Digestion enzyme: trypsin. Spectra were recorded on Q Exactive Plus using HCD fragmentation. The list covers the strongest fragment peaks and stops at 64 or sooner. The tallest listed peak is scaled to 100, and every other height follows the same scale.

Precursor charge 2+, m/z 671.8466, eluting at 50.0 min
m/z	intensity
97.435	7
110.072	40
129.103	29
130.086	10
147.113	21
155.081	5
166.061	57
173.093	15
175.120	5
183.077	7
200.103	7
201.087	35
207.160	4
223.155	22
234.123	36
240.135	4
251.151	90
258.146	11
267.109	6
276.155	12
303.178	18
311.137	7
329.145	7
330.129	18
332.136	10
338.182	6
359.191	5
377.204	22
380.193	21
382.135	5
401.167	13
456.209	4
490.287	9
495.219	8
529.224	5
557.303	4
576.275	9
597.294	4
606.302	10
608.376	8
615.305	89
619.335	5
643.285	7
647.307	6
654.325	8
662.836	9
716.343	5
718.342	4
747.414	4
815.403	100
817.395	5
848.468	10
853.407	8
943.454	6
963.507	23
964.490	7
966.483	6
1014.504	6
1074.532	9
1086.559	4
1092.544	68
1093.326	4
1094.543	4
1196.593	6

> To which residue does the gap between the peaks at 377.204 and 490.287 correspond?
With a residue mass of 113.084, leucine or isoleucine (L/I) matches the gap of 113.083.

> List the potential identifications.
IHEDTKEITEK (confidence 99%)

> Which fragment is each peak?
110.072 Imm-H, 129.103 y1-H2O, 130.086 y1-NH3, 147.113 y1, 223.155 a2, 251.151 b2, 258.146 y2-H2O, 267.109 int HE, 276.155 y2, 359.191 y3-H2O, 377.204 y3, 380.193 b3, 382.135 int HED, 490.287 y4, 495.219 b4, 606.302 y10-H2O²⁺, 615.305 y10²⁺, 619.335 y5, 662.836 parent-H2O²⁺, 848.468 y7, 853.407 b7, 963.507 y8, 966.483 b8, 1074.532 y9-H2O, 1092.544 y9, 1196.593 b10
Probably co-isolated: AEEAQPAAGTDQR, 2+, precursor 672.32. Ions: 175.120 y1, 201.087 b2, 303.178 y2, 330.129 b3, 401.167 b4, 529.224 b5, 576.275 y5, 647.307 y6, 815.403 y8, 943.454 y9, 1014.504 y10